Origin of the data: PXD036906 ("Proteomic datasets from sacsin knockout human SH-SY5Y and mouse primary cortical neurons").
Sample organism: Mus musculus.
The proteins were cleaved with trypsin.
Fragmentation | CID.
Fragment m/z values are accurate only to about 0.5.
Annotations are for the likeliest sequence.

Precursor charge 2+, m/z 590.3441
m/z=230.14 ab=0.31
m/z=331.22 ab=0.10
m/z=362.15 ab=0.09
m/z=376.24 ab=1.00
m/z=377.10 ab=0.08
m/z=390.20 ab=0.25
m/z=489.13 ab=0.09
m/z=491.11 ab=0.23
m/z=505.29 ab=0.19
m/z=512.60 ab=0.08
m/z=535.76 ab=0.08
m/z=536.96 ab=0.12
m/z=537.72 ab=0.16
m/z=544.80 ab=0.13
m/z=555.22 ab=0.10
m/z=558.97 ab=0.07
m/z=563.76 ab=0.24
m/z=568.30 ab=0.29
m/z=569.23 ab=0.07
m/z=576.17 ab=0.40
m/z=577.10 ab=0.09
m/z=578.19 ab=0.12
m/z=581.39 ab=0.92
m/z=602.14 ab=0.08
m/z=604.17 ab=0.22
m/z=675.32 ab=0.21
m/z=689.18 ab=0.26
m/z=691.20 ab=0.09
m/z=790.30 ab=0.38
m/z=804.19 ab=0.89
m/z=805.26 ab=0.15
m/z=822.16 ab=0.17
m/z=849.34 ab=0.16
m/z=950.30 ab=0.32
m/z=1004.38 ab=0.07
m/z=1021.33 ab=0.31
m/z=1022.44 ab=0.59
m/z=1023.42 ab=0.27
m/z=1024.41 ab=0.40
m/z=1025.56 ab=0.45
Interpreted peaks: y1 +K[+229.1629] = 376.24 | y3 +MP = 604.17 | y4 +S = 691.20 | y6 +SA = 849.34 | b1 +[+229.1629]-T = 331.22 | b3 +SA = 489.13 | b4 +S = 576.17 | b6 +MP = 804.19 | b5-H2O = 689.18 | a2 = 390.20 | parent-H2O++ = 581.39 | y1 13C = 377.10 | b4 13C = 577.10 | b6 13C = 805.26
Best candidate: [+229.1629]-TSASMPK[+229.1629]
Assignment confidence: 65%
Other contenders: [+229.1629]-TSANSNK[+229.1629], probability 15%
Another sequence also explains some of the peaks.